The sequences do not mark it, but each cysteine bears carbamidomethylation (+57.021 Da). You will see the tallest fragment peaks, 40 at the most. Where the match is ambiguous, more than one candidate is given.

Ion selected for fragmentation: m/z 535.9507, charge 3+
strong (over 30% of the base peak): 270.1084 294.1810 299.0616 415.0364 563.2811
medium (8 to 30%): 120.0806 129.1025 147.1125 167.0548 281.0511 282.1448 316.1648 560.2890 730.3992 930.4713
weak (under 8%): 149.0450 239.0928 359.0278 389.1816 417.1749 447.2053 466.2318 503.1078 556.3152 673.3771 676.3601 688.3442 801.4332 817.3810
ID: IPFAMIGAELPGDFK (almost certain)
PTMs: none
Formula: C76H116N16O20S
Backbone bonds with an ion: 9 of 14
Organism: Pseudomonas putida
Measured neutral mass: 1604.830 Da
Assigned peaks: [(120.0806, "immonium F"), (129.1025, "y1-18"), (147.1125, "y1"), (270.1084, "PGD internal"), (282.1448, "y5(2+)"), (294.1810, "y2"), (316.1648, "PFA internal"), (417.1749, "PGDF internal"), (447.2053, "PFAM internal"), (466.2318, "y4"), (560.2890, "b5"), (563.2811, "y5"), (673.3771, "b6"), (676.3601, "y6"), (730.3992, "b7"), (801.4332, "b8"), (930.4713, "b9")]

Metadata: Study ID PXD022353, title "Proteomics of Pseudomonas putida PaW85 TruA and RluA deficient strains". Species of origin: Pseudomonas putida KT2440. Sample conditions: strain: PaW85 (KT2440 isogenic); material: whole cells; genotype: rluA deletion; medium: M9 glucose + casamino acids; time: mid-log phase. Protease used: trypsin. The peptides were measured on LTQ Orbitrap XL.